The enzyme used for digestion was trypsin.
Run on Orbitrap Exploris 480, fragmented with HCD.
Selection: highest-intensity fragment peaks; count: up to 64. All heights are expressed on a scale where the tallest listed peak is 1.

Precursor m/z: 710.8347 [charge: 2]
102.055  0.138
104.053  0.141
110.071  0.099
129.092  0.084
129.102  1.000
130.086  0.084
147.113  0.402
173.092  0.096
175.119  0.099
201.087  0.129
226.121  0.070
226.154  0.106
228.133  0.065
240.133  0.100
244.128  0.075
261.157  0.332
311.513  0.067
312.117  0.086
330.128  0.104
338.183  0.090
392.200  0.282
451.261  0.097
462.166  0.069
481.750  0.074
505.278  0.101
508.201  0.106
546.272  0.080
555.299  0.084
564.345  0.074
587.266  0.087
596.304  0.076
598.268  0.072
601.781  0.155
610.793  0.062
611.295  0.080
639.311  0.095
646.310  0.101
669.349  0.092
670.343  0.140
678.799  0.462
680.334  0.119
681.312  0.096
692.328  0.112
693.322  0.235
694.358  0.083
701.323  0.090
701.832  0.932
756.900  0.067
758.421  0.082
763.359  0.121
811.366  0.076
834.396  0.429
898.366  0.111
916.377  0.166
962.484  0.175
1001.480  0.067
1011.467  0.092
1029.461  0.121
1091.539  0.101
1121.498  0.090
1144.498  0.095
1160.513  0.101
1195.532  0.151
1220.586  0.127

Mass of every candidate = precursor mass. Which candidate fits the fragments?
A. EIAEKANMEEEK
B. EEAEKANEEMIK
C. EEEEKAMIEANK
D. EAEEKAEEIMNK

EAEEKAEEIMNK, option D. The counts of b and y ions that match are 2 for A, 10 for B, 4 for C and 19 for D.

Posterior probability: 0.99
Peak labels:
129.102,y1-H2O
701.832,precursor-H2O 2+
834.396,y7
147.113,y1
261.157,y2
392.200,y3
962.484,y8
916.377,b8
601.781,y10-H2O 2+
104.053,imm M
102.055,a1
201.087,b2
1220.586,y10
1029.461,b9
763.359,y6
898.366,b8-H2O
330.128,b3
505.278,y4
1160.513,b10
1091.539,y9
646.310,y11 2+
173.092,a2
1011.467,b9-H2O
587.266,b5
312.117,b3-H2O
130.086,y1-NH3
546.272,y9 2+
611.295,y10 2+ M+1
244.128,y2-NH3
481.750,y8 2+
1001.480,a9
610.793,y10 2+